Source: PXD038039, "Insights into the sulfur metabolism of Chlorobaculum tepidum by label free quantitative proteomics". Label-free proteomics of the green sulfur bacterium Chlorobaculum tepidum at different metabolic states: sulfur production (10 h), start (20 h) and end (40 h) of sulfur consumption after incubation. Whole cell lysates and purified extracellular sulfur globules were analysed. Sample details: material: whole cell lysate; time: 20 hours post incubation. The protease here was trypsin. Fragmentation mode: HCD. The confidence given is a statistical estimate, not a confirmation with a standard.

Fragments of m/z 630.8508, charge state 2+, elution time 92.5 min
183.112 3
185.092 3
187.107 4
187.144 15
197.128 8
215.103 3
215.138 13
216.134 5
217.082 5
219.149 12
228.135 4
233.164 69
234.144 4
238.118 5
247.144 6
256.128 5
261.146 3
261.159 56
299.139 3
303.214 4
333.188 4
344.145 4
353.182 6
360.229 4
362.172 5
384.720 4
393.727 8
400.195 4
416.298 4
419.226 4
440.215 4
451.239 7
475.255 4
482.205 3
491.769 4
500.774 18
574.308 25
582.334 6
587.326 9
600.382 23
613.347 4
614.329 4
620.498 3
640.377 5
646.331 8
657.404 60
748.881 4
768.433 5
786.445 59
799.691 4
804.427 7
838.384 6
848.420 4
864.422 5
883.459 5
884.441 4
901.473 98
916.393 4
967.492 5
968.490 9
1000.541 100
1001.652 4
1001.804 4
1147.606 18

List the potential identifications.
#1 IFVDEGPSLKR 0.99

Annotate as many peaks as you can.
185.09 is int(PS); 187.11 is int(VD-CO); 215.10 is int(VD); 219.15 is int(FV-CO); 233.16 is a2; 247.14 is int(FV); 261.16 is b2; 303.21 is y2; 344.15 is int(VDE); 360.23 is b3; 362.17 is int(FVD); 384.72 is y7-H2O^2+; 393.73 is y7^2+; 416.30 is y3; 451.24 is y8^2+; 475.26 is b4; 491.77 is y9-H2O^2+; 500.77 is y9^2+; 574.31 is y10^2+; 600.38 is y5; 640.38 is y6-NH3; 657.40 is y6; 768.43 is y7-H2O; 786.45 is y7; 883.46 is y8-H2O; 884.44 is y8-NH3; 901.47 is y8; 1000.54 is y9; 1147.61 is y10

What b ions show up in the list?
b2, b3 and b4.